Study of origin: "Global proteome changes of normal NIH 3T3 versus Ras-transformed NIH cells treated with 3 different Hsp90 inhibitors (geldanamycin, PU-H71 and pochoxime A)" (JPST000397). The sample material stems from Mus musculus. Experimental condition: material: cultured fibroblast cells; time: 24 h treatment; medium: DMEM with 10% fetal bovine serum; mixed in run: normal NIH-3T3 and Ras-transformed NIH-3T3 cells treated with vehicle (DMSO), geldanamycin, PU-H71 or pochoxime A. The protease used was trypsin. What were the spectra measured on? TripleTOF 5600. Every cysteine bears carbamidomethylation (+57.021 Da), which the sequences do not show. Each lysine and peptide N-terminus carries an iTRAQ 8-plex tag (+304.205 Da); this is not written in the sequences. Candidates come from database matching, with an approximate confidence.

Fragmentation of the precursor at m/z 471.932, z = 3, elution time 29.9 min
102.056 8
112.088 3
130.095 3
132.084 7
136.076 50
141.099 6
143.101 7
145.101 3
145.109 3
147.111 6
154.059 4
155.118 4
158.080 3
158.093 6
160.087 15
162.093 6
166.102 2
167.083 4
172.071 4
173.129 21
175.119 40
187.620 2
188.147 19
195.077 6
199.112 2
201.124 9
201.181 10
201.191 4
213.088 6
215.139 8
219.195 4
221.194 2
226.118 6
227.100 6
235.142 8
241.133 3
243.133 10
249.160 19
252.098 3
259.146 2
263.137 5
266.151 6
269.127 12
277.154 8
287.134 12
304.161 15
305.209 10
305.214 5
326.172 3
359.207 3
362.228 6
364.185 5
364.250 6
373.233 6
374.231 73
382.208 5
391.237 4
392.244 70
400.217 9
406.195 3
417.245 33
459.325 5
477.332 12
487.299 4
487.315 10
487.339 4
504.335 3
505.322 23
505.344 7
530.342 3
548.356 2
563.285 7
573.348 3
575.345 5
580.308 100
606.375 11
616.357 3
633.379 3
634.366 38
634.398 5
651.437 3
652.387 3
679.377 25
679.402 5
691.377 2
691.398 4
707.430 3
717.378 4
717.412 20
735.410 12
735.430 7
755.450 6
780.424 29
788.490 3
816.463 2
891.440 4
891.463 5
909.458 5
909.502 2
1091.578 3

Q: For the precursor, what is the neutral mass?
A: 1412.774 Da, where the mass equals 3 times (m/z − 1.00728).

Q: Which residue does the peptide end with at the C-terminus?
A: R = arginine.

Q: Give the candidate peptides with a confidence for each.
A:
1. SLETVYLER (prob. 99%)

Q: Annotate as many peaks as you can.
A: [(102.056, "E immonium"), (112.088, "R-NH3 immonium"), (136.076, "Y immonium"), (158.093, "y1-NH3"), (173.129, "int TV-CO"), (175.119, "y1"), (201.124, "int TV"), (215.139, "int LE-CO"), (235.142, "int VY-CO"), (243.133, "int LE"), (249.160, "int YL-CO"), (263.137, "int VY"), (277.154, "int YL"), (287.134, "y2-NH3"), (304.161, "y2"), (305.214, "cleaved tag"), (364.185, "int TVY"), (364.250, "a1"), (392.244, "b1"), (400.217, "y3-NH3"), (406.195, "int YLE"), (417.245, "y3"), (477.332, "a2"), (487.315, "b2-H2O"), (505.322, "b2"), (563.285, "y4-NH3"), (580.308, "y4"), (606.375, "a3"), (616.357, "b3-H2O"), (634.366, "b3"), (679.377, "y5"), (717.412, "b4-H2O"), (780.424, "y6"), (891.463, "y7-H2O"), (909.458, "y7")]

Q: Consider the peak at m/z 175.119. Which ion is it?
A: m/z 175.119 is identified as y1, representing the last residue (R), charge 1+.